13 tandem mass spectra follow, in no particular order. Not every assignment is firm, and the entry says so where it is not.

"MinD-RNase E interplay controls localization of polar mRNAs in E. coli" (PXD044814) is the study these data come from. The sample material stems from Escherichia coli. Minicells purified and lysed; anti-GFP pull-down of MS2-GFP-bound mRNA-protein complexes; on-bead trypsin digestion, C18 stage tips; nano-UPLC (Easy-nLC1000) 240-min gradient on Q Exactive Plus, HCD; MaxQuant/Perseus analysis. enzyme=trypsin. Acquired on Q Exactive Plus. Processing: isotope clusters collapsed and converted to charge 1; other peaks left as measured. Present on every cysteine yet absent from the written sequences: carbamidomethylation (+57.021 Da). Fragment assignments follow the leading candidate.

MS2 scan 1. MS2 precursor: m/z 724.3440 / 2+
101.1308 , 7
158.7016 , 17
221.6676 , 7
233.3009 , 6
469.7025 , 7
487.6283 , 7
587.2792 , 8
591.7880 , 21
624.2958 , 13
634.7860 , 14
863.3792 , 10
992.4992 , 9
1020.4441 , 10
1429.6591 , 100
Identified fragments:
ion	m/z
y(7)	863.38
y(11)++	624.30
y(10)-NH3++	587.28
Rank 1: EAGQAKESAWNEK - 0.60

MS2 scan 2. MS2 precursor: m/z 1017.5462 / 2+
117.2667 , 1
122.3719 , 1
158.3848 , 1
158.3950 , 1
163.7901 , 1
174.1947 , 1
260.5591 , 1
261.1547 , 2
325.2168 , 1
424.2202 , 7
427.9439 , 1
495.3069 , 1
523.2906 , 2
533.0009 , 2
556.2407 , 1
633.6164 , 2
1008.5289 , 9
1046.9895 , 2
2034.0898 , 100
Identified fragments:
ion	m/z
y(2)	261.15
y(3)	424.22
y(4)	523.29
precursor-H2O++	1008.53
precursor	2034.09
Rank 1: AATDNGGSLIKELQLVYNK - 0.60

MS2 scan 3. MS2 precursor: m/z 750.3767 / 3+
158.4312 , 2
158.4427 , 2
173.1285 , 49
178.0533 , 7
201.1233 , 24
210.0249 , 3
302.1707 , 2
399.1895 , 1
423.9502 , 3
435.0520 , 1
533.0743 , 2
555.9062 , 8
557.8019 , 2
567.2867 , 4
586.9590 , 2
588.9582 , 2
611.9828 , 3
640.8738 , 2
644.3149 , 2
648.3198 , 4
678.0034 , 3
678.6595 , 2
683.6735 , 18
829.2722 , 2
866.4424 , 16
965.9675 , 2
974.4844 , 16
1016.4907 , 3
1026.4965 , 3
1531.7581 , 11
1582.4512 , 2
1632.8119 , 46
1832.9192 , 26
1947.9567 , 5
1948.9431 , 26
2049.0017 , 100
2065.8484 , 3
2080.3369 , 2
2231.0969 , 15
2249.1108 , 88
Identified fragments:
ion	m/z
y(5)	567.29
y(8)	866.44
y(12)++	648.32
y(14)	1531.76
y(15)	1632.81
y(17)	1832.92
y(18)	1947.96
y(18)++	974.48
y(19)	2049.00
y(19)+++	683.67
b(2)	201.12
b(3)	302.17
y(18)-NH3++	965.97
y(19)-NH3++	1016.49
b(4)-H2O	399.19
a(2)	173.13
precursor	2249.11
Rank 1: SLTDTVTHVREGSDAIYAGTR - 0.90
Taxon: Escherichia coli

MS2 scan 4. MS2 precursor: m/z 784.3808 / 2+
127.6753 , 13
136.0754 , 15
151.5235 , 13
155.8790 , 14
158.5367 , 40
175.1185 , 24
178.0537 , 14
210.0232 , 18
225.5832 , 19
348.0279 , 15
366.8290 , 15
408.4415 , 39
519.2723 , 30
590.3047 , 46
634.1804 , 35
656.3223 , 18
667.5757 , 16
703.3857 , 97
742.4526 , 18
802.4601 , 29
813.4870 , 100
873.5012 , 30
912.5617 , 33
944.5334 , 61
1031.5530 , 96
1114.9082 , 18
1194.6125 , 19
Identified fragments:
ion	m/z
y(1)	175.12
y(4)	519.27
y(5)	590.30
y(6)	703.39
y(7)	802.46
y(8)	873.50
y(9)	944.53
y(10)	1031.55
y(11)	1194.61
imm(Y)	136.08
Rank 1: NGSDYSAAVLAACLR - 0.99
Taxon: Escherichia coli

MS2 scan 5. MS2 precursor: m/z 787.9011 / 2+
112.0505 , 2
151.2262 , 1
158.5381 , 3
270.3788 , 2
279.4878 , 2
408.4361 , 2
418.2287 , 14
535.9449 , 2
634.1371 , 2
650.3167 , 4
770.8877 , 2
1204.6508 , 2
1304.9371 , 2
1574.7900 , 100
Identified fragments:
ion	m/z
y(4)	418.23
y(6)	650.32
y(12)	1204.65
precursor	1574.79
Rank 1: NGQAANKAAVTMPSSK - 0.60

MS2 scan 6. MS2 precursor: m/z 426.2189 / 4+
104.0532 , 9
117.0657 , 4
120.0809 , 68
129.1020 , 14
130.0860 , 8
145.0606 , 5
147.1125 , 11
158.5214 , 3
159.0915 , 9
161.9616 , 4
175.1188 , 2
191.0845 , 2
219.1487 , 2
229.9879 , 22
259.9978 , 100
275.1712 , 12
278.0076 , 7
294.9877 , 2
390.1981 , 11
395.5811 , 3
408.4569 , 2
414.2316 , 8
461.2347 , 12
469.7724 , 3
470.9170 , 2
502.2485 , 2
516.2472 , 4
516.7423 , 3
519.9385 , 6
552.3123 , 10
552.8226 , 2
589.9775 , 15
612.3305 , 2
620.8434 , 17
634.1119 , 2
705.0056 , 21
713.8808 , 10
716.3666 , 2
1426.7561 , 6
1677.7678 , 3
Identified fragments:
ion	m/z
y(1)	147.11
y(3)	275.17
y(4)	390.20
y(5)	461.23
y(10)++	552.31
y(11)++	620.84
y(11)+++	414.23
y(12)	1426.76
y(12)++	713.88
y(13)+++	519.94
b(2)	145.06
b(8)++	516.25
y(1)-H2O	129.10
y(1)-NH3	130.09
y(11)-NH3++	612.33
a(2)	117.07
imm(M)	104.05
imm(W)	159.09
Rank 1: GSMWHIRYPLADGAK - 0.99
Taxon: Escherichia coli

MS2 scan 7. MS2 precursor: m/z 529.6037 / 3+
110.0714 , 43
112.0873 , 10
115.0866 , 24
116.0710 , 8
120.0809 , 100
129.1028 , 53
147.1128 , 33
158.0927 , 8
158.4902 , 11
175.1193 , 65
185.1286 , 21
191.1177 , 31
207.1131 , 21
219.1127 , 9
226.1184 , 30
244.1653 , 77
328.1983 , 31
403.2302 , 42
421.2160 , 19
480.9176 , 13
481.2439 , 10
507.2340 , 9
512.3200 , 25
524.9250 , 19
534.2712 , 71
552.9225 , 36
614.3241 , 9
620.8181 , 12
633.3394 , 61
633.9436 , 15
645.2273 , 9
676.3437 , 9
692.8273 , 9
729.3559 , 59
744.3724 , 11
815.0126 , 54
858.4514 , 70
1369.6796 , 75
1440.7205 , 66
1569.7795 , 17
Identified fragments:
ion	m/z
y(1)	175.12
y(3)	403.23
y(4)	534.27
y(5)	633.34
y(7)	858.45
b(6)	614.32
b(7)	729.36
y(1)-NH3	158.09
y(6)-NH3	744.37
y(7)-NH3++	421.22
imm(R-NH3)	112.09
Rank 1: SKNNGIDPQVMVER - 0.90
Taxon: Escherichia coli

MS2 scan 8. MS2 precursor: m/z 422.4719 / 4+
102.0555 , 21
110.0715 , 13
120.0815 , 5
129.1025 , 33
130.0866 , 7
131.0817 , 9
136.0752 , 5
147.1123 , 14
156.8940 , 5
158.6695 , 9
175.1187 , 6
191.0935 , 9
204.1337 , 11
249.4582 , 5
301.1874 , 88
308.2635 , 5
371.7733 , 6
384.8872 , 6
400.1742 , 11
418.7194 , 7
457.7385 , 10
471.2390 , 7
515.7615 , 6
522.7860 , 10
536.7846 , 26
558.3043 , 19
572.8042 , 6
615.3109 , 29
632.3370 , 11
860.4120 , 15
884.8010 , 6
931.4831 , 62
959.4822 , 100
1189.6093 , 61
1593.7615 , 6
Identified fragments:
ion	m/z
y(1)	147.11
y(2)	204.13
y(3)	301.19
y(6)	615.31
b(7)	860.41
b(8)	959.48
b(9)++	536.78
y(1)-H2O	129.10
y(1)-NH3	130.09
b(8)-H2O++	471.24
a(8)	931.48
imm(E)	102.06
Rank 1: SREKTEEVIAENPGK - 0.90
Taxon: Escherichia coli

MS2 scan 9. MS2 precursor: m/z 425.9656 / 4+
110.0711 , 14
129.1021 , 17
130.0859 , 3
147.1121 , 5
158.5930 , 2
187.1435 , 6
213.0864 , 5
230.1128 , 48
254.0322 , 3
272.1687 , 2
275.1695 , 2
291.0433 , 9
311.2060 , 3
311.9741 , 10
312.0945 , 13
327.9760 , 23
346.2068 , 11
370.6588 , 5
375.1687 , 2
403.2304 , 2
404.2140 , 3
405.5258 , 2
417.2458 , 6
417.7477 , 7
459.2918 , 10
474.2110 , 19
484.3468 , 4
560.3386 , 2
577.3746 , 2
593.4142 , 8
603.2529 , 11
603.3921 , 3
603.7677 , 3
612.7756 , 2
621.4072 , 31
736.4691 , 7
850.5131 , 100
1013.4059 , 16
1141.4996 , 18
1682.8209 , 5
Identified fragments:
ion	m/z
y(1)	147.11
y(2)	275.17
y(3)	346.21
y(4)	459.29
y(5)	560.34
b(4)	474.21
b(5)	603.25
b(6)++	370.66
b(9)	1013.41
b(10)	1141.50
y(1)-H2O	129.10
y(1)-NH3	130.09
b(11)-H2O++	612.78
imm(H)	110.07
Rank 1: RMADEHGTDKTIAQK - 0.99
Taxon: Escherichia coli

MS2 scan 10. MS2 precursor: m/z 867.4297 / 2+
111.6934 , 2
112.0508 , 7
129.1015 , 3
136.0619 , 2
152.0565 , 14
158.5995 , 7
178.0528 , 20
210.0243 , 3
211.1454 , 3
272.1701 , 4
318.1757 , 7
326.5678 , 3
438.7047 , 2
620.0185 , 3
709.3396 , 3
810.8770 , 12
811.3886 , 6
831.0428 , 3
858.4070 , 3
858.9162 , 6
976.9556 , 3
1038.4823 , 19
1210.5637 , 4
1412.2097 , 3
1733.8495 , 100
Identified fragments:
ion	m/z
y(3)	318.18
y(6)	709.34
y(9)	1038.48
y(11)	1210.56
y(16)++	810.88
b(2)	211.15
y(1)-H2O	129.10
precursor-H2O++	858.41
precursor-NH3++	858.92
Rank 1: LPAGGQATPMTYEVNGK - 0.90
Taxon: Escherichia coli

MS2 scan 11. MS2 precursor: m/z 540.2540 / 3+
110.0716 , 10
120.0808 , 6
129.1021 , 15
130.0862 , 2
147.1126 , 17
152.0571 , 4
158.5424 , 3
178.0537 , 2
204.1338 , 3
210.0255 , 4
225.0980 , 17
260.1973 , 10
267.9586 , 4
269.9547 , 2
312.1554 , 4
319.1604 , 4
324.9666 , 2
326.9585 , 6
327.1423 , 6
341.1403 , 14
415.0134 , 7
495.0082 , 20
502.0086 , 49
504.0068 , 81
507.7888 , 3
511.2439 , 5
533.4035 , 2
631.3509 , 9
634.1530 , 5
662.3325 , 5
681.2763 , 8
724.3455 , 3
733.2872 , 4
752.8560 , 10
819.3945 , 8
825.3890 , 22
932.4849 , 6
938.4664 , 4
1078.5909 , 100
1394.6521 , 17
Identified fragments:
ion	m/z
y(1)	147.11
y(2)	260.20
y(6)	662.33
y(7)	825.39
y(8)	938.47
y(12)	1394.65
y(13)+++	511.24
b(2)	225.10
b(6)	681.28
b(6)++	341.14
y(1)-H2O	129.10
y(1)-NH3	130.09
imm(H)	110.07
imm(F)	120.08
Rank 1: SHGFDHLYGSEELK - 0.90
Taxon: Escherichia coli

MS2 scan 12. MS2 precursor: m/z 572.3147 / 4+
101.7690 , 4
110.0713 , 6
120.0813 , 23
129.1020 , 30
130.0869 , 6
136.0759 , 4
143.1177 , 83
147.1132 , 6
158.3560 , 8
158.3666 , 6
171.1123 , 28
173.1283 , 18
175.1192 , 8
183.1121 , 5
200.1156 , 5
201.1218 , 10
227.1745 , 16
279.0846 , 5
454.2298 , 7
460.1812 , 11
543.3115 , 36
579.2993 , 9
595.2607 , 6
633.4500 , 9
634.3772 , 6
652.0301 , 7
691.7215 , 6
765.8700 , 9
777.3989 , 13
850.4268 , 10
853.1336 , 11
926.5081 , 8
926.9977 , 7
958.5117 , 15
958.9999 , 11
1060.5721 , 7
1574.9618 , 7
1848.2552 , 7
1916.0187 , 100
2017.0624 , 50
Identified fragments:
ion	m/z
y(1)	147.11
y(7)	850.43
y(8)++	454.23
y(17)	1916.02
y(17)++	958.51
y(18)	2017.06
b(2)	171.11
y(1)-H2O	129.10
y(1)-NH3	130.09
y(17)-CH4SO++	926.51
a(2)	143.12
int VT-CO	173.13
int VT-H2O	183.11
int VT	201.12
Rank 1: GLVTPVLRDVDTLGM[+15.9949]ADIEKK - 0.90
Taxon: Escherichia coli

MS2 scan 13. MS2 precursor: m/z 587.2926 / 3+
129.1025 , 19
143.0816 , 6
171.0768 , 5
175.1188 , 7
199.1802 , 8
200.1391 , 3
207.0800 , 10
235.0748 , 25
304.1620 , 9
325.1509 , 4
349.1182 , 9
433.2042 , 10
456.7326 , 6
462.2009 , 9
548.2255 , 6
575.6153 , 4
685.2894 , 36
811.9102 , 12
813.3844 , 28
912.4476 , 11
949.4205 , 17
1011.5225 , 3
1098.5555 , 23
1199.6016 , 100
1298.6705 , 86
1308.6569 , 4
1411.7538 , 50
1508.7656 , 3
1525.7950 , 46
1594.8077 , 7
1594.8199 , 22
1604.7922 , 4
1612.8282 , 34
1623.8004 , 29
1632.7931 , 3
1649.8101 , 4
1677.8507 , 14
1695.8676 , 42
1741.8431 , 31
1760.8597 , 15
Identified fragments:
ion	m/z
y(1)	175.12
y(2)	304.16
y(3)	433.20
y(4)	548.23
y(5)	685.29
y(6)	813.38
y(7)	912.45
y(7)++	456.73
y(8)	1011.52
y(9)	1098.56
y(10)	1199.60
y(11)	1298.67
y(12)	1411.75
y(13)	1525.80
y(14)	1612.83
b(2)	235.07
b(3)	349.12
b(4)	462.20
y(13)-NH3	1508.77
y(14)-H2O	1594.82
b(2)-CH4SO	171.08
a(2)	207.08
Rank 1: M[+15.9949]SNLVTSVVKHDEER - 0.99
Taxon: Escherichia coli